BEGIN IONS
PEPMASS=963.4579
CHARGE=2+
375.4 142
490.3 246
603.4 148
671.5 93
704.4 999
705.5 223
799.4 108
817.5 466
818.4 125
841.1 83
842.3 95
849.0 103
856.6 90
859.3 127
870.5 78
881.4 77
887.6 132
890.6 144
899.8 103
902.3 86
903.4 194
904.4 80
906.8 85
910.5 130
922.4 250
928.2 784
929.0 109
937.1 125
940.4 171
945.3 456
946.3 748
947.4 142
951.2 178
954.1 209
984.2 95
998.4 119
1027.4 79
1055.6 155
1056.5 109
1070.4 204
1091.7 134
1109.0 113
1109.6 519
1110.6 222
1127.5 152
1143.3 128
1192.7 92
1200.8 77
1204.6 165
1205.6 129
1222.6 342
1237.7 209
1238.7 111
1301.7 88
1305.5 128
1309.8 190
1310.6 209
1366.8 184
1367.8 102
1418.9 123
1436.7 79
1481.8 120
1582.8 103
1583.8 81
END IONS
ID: AGSQTDEQYEITLDSIR
Confidence: 99%
PTMs: none; Formula: C80H128N22O33; Theoretical neutral mass: 1924.9014 Da; Explained intensity: 56%; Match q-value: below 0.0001; Observed mass: 1924.901 Da; Order not shown by the fragments: G2-Q4, E10-I11, S15-R17
Fragment assignments: 375.4 -> y3, 490.3 -> y4, 603.4 -> y5, 704.4 -> y6, 946.3 -> y8, 1109.6 -> y9, 1237.7 -> y10, 1366.8 -> y11, 1481.8 -> y12, 1582.8 -> y13, 928.2 -> y16^2+, 1222.6 -> b11, 1436.7 -> b13, 1091.7 -> y9-H2O, 1204.6 -> b11-H2O, 1305.5 -> b12-H2O, 799.4 -> b8-H2O or y7-H2O, 817.5 -> y7 or b8, 705.5 -> y6 iso1, 947.4 -> y8 iso1, 1110.6 -> y9 iso1, 1205.6 -> b11-H2O iso1, 1238.7 -> y10 iso1, 1367.8 -> y11 iso1, 1583.8 -> y13 iso1

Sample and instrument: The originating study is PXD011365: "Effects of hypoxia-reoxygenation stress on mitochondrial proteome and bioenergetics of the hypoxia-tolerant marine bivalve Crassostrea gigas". The material is from Magallana gigas. The protease used was trypsin. Fragments were measured at unit resolution, so match them within 0.5 m/z.